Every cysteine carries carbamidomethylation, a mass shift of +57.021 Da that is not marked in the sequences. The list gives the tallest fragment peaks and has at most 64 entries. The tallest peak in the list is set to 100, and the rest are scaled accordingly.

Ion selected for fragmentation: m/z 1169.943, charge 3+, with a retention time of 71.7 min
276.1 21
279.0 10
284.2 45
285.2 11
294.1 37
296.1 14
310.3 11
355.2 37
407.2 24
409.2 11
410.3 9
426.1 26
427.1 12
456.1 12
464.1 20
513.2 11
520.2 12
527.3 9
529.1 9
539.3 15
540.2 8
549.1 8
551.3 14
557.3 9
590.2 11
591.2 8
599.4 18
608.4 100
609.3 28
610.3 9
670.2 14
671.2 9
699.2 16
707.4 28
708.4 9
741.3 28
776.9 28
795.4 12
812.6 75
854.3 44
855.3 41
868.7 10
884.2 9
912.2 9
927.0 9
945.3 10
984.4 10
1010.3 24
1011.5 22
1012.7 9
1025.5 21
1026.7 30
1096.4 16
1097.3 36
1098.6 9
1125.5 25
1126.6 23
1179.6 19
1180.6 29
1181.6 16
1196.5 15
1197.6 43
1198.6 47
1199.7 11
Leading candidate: LPVVNFAAGGVATPADAALMM[Oxidation]QLGADGVFVGSGIFK, probability 0.50; or LPVVNFAAGGVATPADAALM[Oxidation]MQLGADGVFVGSGIFK, probability 0.45
The peaks do not settle the modification site.
From protein: Pyridoxal 5'-phosphate synthase subunit PdxS (pdxS, P37527)
Location: 205-240
Measured neutral mass: 3506.807 Da
Fragment assignments (first sequence):
276.1 21 y(5)++ or y(2)-H2O
279.0 10 ?
284.2 45 ?
285.2 11 ?
294.1 37 y(2)
296.1 14 ?
310.3 11 b(3)
355.2 37 ?
407.2 24 y(3)
409.2 11 b(4)
410.3 9 ?
426.1 26 ?
427.1 12 ?
456.1 12 ?
464.1 20 y(4)
513.2 11 ?
520.2 12 ?
527.3 9 ?
529.1 9 ?
539.3 15 ?
540.2 8 ?
549.1 8 ?
551.3 14 y(5)
557.3 9 ?
590.2 11 y(6)-H2O
591.2 8 ?
599.4 18 ?
608.4 100 y(6)
609.3 28 y(6) iso1
610.3 9 ?
670.2 14 b(6)
671.2 9 ?
699.2 16 ?
707.4 28 y(7)
708.4 9 y(7) iso1
741.3 28 b(7)
776.9 28 ?
795.4 12 ?
812.6 75 ?
854.3 44 y(8)
855.3 41 ?
868.7 10 b(19)++
884.2 9 ?
912.2 9 ?
927.0 9 ?
945.3 10 ?
984.4 10 ?
1010.3 24 y(10)
1011.5 22 ?
1012.7 9 ?
1025.5 21 b(11)
1026.7 30 ?
1096.4 16 ?
1097.3 36 ?
1098.6 9 ?
1125.5 25 y(11)
1126.6 23 ?
1179.6 19 b(13)-H2O or y(12)-NH3
1180.6 29 b(13)-NH3
1181.6 16 b(13)-NH3 iso1
1196.5 15 y(12)
1197.6 43 b(13)
1198.6 47 ?
1199.7 11 ?

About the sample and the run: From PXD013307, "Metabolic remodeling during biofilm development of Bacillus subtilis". The sample material stems from Bacillus subtilis subsp. subtilis NCIB 3610 = ATCC 6051 = DSM 10. Conditions of this sample: strain: NCIB 3610; material: pellicle biofilm cells; time: 32 h. Protease for the digest: trypsin. How were the ions fragmented? By HCD. The fragment scans are low resolution (about ±0.5 m/z).